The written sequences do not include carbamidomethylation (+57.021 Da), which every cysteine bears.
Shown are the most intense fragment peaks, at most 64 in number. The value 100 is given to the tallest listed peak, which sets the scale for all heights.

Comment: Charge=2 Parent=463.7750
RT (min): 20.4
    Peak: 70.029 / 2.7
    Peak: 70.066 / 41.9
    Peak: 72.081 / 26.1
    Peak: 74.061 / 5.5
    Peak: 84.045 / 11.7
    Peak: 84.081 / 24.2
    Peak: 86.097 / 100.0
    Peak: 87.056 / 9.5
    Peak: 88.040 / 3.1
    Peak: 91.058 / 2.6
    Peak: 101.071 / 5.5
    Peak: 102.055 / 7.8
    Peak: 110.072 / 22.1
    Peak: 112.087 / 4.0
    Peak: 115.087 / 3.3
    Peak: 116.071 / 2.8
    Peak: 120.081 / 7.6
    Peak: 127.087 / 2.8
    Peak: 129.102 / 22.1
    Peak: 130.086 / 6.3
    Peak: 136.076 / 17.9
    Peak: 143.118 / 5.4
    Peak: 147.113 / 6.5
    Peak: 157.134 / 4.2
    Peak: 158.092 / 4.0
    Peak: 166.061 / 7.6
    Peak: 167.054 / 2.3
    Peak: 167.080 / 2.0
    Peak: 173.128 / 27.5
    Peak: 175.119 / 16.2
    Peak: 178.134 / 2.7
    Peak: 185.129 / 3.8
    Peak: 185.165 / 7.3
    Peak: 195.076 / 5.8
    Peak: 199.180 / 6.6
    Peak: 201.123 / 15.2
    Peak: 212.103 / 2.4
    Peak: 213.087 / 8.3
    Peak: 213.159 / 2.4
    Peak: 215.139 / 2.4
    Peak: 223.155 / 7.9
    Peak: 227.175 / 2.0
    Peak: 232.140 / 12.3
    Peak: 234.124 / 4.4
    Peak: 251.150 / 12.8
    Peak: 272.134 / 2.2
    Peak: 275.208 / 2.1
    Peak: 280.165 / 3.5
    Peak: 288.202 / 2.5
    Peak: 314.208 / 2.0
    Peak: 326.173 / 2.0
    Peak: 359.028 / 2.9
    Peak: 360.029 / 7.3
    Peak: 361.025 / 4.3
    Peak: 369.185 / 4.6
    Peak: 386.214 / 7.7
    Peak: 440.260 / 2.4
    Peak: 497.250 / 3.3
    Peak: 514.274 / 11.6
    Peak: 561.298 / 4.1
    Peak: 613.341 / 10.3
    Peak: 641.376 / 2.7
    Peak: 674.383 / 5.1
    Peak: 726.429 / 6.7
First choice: SLIVQPNR
Confidence in the match: almost certain, 98%
Calculated mass: 925.5345 Da
Intensity explained: 56%
Bond coverage: 5 of 7
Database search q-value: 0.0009
Precursor neutral mass: 925.535 Da
Assigned peaks: 70.07 is immonium P; 72.08 is immonium V; 84.05 is immonium Q-NH3; 86.10 is immonium L/I; 87.06 is immonium N; 101.07 is immonium Q; 112.09 is immonium R-NH3; 158.09 is y1-NH3; 173.13 is a2; 175.12 is y1; 185.17 is IV-CO internal; 199.18 is LI-CO internal; 201.12 is b2; 212.10 is PN internal; 213.16 is IV internal; 227.18 is LI internal; 272.13 is y2-NH3; 314.21 is b3; 369.19 is y3-NH3; 386.21 is y3; 497.25 is y4-NH3; 514.27 is y4; 613.34 is y5; 726.43 is y6

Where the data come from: Proteolysis was carried out with trypsin. Spectra were acquired by HCD fragmentation.